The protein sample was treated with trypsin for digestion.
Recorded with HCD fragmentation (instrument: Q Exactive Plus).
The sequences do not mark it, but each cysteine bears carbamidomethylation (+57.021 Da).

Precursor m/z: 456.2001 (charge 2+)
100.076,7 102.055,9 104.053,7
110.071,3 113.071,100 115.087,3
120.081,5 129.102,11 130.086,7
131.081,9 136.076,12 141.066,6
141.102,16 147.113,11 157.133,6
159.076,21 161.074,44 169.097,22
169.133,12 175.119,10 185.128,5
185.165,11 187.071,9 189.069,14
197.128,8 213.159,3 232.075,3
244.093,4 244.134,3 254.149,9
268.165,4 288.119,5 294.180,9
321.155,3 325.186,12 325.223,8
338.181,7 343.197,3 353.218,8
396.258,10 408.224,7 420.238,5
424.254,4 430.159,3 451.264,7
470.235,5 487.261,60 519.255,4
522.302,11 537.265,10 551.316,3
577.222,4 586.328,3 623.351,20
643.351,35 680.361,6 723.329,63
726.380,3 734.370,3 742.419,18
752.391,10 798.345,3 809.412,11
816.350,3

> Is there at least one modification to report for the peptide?
Negative.

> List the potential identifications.
GMGEENFK (99%)

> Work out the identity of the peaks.
147.113	y1
294.180	y2
408.224	y3
537.265	y4
723.329	y6
189.069	b2
129.102	y1-H2O
130.086	y1-NH3
519.255	y4-H2O
161.074	a2
430.159	internal GEEN
102.055	imm E
104.053	imm M
120.081	imm F

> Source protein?
TOG domain-containing protein (Mp_6g12110, A0AAF6BR48), residues 1655 to 1662 (shared; other genes: 1).